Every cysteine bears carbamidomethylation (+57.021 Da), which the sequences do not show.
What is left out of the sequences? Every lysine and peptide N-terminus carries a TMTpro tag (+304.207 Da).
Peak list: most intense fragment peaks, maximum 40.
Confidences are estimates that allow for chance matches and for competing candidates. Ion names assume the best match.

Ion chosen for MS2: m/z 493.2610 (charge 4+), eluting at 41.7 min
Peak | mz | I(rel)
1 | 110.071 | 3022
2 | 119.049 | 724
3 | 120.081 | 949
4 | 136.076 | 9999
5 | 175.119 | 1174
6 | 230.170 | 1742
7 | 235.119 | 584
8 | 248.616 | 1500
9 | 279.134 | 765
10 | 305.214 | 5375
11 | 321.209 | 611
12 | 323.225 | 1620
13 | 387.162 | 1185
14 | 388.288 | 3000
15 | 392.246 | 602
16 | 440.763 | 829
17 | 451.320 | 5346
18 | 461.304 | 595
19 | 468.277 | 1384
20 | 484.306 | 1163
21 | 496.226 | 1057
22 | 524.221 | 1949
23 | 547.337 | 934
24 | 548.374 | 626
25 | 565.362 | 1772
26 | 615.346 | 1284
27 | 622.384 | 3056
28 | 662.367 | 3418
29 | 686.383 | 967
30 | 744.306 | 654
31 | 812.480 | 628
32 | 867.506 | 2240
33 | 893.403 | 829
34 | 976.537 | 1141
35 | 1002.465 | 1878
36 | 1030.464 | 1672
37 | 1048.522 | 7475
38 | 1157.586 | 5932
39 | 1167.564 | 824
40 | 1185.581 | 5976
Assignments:
136.076,Y immonium
1048.522,b(6)+
1185.581,b(7)+
1157.586,a(7)+
305.214,cleaved tag
451.320,y(1)+
662.367,b(3)+
622.384,y(3)+
110.071,H immonium
524.221,int(DRDH)
565.362,y(2)+
387.162,int(DDR)
547.337,b(2)+
1167.564,b(7)-H2O+
Candidate: ELDDRDHYGNK 99%
Formula: C72[13C]14H134N20[15N]4O28
Precursor error: -0.1 ppm
Cleavages seen: 7 of 10
Organism: Mus musculus
Order not fixed by the main ion series: E1-L2, D4-D6

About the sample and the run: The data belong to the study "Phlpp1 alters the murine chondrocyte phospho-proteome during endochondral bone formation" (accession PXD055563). The material is from Mus musculus. Sample conditions: material: chondrocytes; extract: total protein (unenriched); fraction: 05. The peptides result from digestion with trypsin. These spectra were measured on Orbitrap Fusion Lumos.